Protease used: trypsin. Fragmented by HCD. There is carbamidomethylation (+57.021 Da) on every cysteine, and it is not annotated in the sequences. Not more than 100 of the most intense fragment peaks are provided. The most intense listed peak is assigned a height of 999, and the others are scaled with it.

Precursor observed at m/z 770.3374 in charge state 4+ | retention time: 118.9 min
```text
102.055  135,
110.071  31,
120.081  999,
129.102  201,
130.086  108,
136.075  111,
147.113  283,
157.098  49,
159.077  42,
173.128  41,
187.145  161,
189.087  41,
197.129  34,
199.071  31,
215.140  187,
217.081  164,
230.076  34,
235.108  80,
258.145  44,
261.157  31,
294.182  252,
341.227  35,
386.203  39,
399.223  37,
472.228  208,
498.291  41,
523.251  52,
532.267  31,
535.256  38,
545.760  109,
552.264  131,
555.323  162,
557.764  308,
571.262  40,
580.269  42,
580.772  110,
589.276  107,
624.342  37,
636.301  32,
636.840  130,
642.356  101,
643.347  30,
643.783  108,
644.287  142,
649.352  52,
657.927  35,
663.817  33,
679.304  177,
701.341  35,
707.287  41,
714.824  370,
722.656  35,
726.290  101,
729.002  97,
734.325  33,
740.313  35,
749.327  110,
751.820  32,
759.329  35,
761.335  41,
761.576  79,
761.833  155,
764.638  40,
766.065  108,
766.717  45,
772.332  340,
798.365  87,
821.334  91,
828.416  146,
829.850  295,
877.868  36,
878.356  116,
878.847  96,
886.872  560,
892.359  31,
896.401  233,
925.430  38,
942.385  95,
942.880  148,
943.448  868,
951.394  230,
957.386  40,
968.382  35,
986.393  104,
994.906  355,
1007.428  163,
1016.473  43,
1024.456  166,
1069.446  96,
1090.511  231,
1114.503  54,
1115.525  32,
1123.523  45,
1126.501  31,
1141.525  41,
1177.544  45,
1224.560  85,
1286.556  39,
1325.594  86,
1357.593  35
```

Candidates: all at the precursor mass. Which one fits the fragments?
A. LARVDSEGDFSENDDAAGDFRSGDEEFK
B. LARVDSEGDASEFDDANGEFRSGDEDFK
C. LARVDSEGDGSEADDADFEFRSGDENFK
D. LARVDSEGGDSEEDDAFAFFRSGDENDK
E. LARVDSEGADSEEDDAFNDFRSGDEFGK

Answer: A
The matched b and y ions number 26 for A, 12 for B, 11 for C, 7 for D and 6 for E.

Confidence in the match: almost certain, 99%
Identified fragments: 102.06 = imm E, 120.08 = imm F, 129.10 = y1-H2O, 130.09 = y1-NH3, 147.11 = y1, 189.09 = internal-SE-CO, 199.07 = internal-SE-H2O, 217.08 = internal-SE, 230.08 = internal-ND, 235.11 = internal-FS, 294.18 = y2, 341.23 = b3, 386.20 = b7(2+), 472.23 = b9(2+), 545.76 = b10(2+), 552.26 = y4, 555.32 = b5, 557.76 = y9(2+), 580.27 = b11-H2O(2+), 580.77 = b11-NH3(2+), 589.28 = b11(2+), 624.34 = b6-H2O, 642.36 = b6, 643.78 = y11(2+), 644.29 = y11(2+) M+1, 679.30 = y12(2+), 707.29 = y6-NH3, 714.82 = y13(2+), 759.33 = b14-H2O(2+), 766.07 = p-NH3(4+), 772.33 = y14(2+), 821.33 = y15-NH3(2+), 828.42 = b8, 829.85 = y15(2+), 877.87 = y16-H2O(2+), 878.36 = y16-NH3(2+), 886.87 = y16(2+), 925.43 = b9-H2O, 942.39 = y17-H2O(2+), 942.88 = y17-NH3(2+), 943.45 = b9, 951.39 = y17(2+), 986.39 = y18-NH3(2+), 994.91 = y18(2+), 1090.51 = b10, 1114.50 = y9, 1177.54 = b11, 1286.56 = y11, 1357.59 = y12